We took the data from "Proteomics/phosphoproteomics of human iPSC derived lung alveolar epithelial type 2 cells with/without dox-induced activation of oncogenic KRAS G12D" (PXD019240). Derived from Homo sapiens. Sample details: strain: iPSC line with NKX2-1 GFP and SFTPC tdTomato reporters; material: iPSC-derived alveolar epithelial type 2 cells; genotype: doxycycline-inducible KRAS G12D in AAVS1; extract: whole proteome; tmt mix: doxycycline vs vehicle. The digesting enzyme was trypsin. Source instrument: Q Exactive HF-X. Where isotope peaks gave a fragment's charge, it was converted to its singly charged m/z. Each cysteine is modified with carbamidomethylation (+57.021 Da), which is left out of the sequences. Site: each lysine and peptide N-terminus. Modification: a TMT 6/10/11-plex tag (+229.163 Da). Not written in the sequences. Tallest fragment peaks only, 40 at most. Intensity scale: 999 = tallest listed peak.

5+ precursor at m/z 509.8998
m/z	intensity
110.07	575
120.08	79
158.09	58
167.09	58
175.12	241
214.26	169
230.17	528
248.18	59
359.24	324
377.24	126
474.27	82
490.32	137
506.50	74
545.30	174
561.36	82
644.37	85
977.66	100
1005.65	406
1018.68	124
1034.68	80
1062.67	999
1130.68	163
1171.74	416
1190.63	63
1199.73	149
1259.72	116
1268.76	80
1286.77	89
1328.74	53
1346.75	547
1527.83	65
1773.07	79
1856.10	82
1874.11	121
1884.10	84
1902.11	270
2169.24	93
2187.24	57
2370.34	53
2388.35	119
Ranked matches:
1. FLASKGHSEKEVADAIR (0.99)
Modifications: only the fixed ones; Molecular formula: C105[13C]12H192N27[15N]3O32; Precursor mass error: -0.3 ppm; Share of listed intensity explained: 89%; Neutral mass: 2544.463 Da; Residues the ladder does not order: S4-K5, A15-I16
Peaks accounted for: 175.12 = y_1, 359.24 = y_3, 474.27 = y_4, 545.30 = y_5, 644.37 = y_6, 1130.68 = y_8, 1259.72 = y_9, 1346.75 = y_10, 2169.24 = y_16, 377.24 = b_1, 490.32 = b_2, 561.36 = b_3, 1005.65 = b_5, 1062.67 = b_6, 1199.73 = b_7, 1286.77 = b_8, 1773.07 = b_10, 1902.11 = b_11, 2187.24 = b_14, 158.09 = y_1-NH3, 1328.74 = y_10-H2O, 1268.76 = b_8-H2O, 1884.10 = b_11-H2O, 977.66 = a_5, 1034.68 = a_6, 1171.74 = a_7, 1874.11 = a_11, 506.50 = parent-NH3 5+, 110.07 = Imm-H, 120.08 = Imm-F, 230.17 = whole tag